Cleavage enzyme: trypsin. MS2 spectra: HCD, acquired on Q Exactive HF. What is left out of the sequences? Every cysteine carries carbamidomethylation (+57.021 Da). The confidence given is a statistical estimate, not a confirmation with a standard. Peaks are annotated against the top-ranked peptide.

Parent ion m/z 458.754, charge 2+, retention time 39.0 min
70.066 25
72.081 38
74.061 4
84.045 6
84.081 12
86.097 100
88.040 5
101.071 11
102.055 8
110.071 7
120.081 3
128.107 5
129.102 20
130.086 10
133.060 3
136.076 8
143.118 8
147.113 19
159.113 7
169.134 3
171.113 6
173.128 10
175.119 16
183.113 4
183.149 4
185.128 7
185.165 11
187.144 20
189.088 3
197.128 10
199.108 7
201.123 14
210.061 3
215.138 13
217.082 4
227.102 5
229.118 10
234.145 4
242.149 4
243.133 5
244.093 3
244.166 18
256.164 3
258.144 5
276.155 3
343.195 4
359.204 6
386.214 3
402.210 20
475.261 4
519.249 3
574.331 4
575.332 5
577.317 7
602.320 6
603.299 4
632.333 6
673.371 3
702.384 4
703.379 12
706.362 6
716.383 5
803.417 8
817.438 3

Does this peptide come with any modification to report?
No, none.

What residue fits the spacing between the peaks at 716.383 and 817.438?
Delta = 101.055; match: threonine (T) (residue mass 101.048).

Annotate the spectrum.
P immonium (70.066), V immonium (72.081), T immonium (74.061), E-H2O immonium (84.045), K-NH3 immonium (84.081), L/I immonium (86.097), E immonium (102.055), y_1-H2O (129.102), y_1-NH3 (130.086), y_1 (147.113), TP-CO internal (171.113), a_2 (173.128), b_2-H2O (183.113), TI-CO internal (187.144), TI-H2O internal (197.128), TP internal (199.108), b_2 (201.123), TI internal (215.138), y_4-NH3^2 (229.118), IE internal (243.133), y_2 (244.166), y_5 (603.299), y_6 (716.383), y_7 (817.438)

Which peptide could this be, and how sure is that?
VTIEETPK
Certainty: probable, 90%
Runners-up: IPESTLEK [outside chance, 10%]
Different peptides fit this precursor.

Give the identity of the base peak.
What appears at m/z 86.097 is L/I immonium, namely the immonium ion of leucine or isoleucine.

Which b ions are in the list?
b2.